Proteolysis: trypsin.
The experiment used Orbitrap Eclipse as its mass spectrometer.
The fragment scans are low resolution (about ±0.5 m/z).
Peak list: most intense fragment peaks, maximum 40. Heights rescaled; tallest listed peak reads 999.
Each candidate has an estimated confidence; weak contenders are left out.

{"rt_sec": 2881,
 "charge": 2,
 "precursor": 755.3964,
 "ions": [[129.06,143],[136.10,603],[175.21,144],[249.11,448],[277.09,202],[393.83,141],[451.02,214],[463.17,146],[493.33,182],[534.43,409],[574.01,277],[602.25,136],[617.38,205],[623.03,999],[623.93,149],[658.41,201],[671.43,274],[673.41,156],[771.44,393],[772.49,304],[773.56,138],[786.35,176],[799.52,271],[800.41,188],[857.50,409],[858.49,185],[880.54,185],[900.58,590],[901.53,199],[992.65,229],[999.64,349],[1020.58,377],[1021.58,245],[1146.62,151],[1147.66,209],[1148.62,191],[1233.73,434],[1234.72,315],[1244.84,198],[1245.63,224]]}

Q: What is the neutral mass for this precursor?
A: 1508.778 Da [(m/z − 1.00728) × 2].

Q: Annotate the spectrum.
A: y1 = 175.21, y4 = 534.43, y5 = 671.43, y6 = 799.52, y7 = 900.58, y7++ = 451.02, y8 = 999.64, y9 = 1146.62, y9++ = 574.01, y10 = 1233.73, y10++ = 617.38, b2 = 277.09, b4-H2O = 493.33, a2 = 249.11, y7 isotope = 901.53, y10 isotope = 1234.72

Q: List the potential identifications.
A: YISFVTQHPVYR 99%

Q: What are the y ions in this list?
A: y1, y4, y5, y6, y7, y8, y9 and y10.